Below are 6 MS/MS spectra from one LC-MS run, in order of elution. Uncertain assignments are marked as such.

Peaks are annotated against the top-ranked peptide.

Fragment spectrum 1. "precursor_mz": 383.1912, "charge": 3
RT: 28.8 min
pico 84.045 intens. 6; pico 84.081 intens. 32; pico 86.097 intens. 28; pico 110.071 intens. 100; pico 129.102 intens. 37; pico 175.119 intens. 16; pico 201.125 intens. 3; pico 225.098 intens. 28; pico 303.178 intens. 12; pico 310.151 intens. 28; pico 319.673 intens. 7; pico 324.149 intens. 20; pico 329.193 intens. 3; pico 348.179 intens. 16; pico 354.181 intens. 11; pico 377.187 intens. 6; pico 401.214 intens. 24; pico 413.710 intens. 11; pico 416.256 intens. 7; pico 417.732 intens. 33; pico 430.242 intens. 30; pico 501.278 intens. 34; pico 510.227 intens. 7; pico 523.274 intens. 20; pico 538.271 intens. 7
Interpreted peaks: 175.119 = y1, 329.193 = y3, 430.242 = y4, 501.278 = y5, 319.673 = y6++, 348.179 = y7++, 354.181 = y10+++, 225.098 = b2, 510.227 = b5, 324.149 = b6++, 377.187 = precursor-H2O+++, 310.151 = int HAT, 86.097 = imm. L/I, 110.071 = imm. H
Candidate: SHDIGHATGPR (prob. 99%)
PTMs: none; Peptide ends: one end was not made by the enzyme

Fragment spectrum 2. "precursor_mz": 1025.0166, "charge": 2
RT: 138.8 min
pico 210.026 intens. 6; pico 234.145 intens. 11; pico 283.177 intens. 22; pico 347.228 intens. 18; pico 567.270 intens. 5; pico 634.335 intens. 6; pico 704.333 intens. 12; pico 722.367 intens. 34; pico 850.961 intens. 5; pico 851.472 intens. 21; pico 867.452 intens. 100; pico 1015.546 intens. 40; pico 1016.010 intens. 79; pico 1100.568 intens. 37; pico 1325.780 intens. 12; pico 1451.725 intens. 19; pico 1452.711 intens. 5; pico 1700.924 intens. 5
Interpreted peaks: 567.270 = y4, 704.333 = y5, 1100.568 = y9, 1451.725 = y12, 867.452 = y15++, 283.177 = int PGK, 634.335 = int PGKGFF
Candidate: QADPGKGFFPLSVHYQEK picked at isotope +1 (prob. 90%)
PTMs: none

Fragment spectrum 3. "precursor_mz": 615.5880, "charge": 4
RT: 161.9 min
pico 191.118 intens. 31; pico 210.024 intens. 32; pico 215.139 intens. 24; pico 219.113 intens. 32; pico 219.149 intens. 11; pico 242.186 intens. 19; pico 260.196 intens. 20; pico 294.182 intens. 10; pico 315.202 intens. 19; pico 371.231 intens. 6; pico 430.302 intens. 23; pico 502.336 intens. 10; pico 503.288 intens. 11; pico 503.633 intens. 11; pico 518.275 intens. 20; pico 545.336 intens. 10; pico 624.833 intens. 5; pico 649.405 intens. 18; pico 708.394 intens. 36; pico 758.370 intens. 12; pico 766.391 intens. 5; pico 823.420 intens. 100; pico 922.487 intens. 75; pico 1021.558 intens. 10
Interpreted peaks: 260.196 = y2, 430.302 = y4, 545.336 = y5, 708.394 = y6, 823.420 = y7, 922.487 = y8, 1021.558 = y9, 242.186 = b2, 371.231 = b3
Candidate: LKELPN[+0.9840]HTDKLFVVDYDGILK picked at isotope +1 (prob. 50%) / LKELPNHTDKLFVVDYDGILK picked at isotope +2 (prob. 40%)
Either deamidation, or the instrument picked a heavier isotope.

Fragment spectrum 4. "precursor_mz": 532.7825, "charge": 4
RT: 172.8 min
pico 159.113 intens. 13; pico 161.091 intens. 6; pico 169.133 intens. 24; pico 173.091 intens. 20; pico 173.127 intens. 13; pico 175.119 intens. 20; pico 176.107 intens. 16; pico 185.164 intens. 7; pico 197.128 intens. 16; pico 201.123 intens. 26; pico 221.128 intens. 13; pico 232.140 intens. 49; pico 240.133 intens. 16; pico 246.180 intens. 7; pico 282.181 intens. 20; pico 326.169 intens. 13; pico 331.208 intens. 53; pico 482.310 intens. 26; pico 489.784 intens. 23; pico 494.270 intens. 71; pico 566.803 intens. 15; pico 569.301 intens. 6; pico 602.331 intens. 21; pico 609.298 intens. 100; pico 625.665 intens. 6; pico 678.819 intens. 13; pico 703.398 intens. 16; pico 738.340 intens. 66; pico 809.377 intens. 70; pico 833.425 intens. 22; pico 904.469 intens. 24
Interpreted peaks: 175.119 = y1, 232.140 = y2, 331.208 = y3, 494.270 = y4, 609.298 = y5, 738.340 = y6, 809.377 = y7, 201.123 = b2, 566.803 = b11++, 602.331 = b12++, 282.181 = b3-H2O, 173.127 = a2
Candidate: LSVASQAHPLQALAEDYVGR picked at isotope +3 (prob. 99%)
PTMs: none

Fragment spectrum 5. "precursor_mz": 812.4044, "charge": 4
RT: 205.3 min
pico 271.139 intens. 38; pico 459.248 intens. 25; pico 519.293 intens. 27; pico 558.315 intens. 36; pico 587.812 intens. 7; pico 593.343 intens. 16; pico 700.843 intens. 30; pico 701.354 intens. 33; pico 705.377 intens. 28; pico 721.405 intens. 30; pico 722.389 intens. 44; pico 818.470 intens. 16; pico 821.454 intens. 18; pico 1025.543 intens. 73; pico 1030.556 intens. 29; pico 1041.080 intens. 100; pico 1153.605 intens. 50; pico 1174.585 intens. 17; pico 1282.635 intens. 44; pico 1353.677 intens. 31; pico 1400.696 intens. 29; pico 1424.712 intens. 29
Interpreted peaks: 459.248 = y3, 558.315 = y4, 705.377 = y5, 818.470 = y6, 1030.556 = y8, 1174.585 = y10, 587.812 = y10++, 1400.696 = y12, 700.843 = y12++
Candidate: GTVKWFNDEKGYGFITPESGPDLFVHFR picked at isotope +3 (prob. 85%) / none of these (prob. 15%)
PTMs: none

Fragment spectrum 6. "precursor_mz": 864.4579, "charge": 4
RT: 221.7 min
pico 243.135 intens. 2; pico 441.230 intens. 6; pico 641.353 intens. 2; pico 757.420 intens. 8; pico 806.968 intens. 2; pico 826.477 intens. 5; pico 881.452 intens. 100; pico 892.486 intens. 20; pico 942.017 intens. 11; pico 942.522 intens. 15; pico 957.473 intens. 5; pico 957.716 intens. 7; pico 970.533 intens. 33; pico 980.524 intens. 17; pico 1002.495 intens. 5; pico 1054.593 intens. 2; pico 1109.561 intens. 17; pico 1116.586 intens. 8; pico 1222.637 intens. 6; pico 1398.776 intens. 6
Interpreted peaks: 881.452 = y7, 441.230 = y7++, 980.524 = y8, 1109.561 = y9, 1222.637 = y10, 757.420 = b14++, 892.486 = b17++, 942.017 = b18++, 970.533 = b19++, 1116.586 = b21++, 243.135 = int EL, 942.522 = b18++ M+1
Candidate: GTLAEKQPPHLIIDVNGVGYELEVPMTTLYR picked at isotope +1 (prob. 90%)
PTMs: none

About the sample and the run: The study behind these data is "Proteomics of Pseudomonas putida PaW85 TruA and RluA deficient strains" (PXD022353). The specimen is from Pseudomonas putida KT2440. Cells grown in M9 glucose + casamino acids to mid-log (OD580 ~1.0); whole-cell proteome trypsin digested; label-free LC-MS/MS on Agilent 1200 nanoLC with LTQ Orbitrap XL; MaxQuant/Perseus quantification. The sample: strain: PaW85 (KT2440 isogenic); material: whole cells; genotype: wild type; medium: M9 glucose + casamino acids; time: mid-log phase. Enzymatic digestion was performed using trypsin. Note that the instrument was LTQ Orbitrap XL.